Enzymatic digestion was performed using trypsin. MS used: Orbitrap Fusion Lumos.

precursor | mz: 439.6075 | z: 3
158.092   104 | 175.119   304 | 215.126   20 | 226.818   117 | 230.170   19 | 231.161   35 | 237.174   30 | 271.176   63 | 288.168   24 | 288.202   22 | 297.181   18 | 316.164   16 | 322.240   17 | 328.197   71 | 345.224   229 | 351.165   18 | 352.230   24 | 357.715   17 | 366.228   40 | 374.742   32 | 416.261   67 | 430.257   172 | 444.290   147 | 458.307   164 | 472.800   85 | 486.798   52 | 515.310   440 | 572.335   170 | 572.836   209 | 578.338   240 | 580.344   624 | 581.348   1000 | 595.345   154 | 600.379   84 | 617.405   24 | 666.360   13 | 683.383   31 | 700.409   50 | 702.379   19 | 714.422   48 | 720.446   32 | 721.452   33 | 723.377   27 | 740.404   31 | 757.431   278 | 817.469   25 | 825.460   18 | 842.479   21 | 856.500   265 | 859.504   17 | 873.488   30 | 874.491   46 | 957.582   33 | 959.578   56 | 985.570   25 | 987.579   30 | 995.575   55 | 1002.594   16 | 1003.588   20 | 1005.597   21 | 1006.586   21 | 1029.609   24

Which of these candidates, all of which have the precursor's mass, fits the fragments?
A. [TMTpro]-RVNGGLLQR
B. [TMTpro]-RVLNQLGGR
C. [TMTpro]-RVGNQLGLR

C.

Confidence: very high, 99%
Annotation: 515.310 (b7++) | 175.119 (y1) | 757.431 (y7) | 856.500 (y8) | 345.224 (y3) | 430.257 (b5++) | 458.307 (y4) | 158.092 (y1-NH3) | 600.379 (b3-NH3) | 328.197 (y3-NH3) | 271.176 (y2-NH3) | 486.798 (b6++) | 700.409 (y6) | 714.422 (b4-NH3) | 366.228 (b4++) | 231.161 (b1++) | 740.404 (y7-NH3) | 683.383 (y6-NH3) | 1029.609 (b7) | 617.405 (b3) | 288.202 (y2) | 842.479 (b5-NH3) | 859.504 (b5) | 357.715 (b4-NH3++)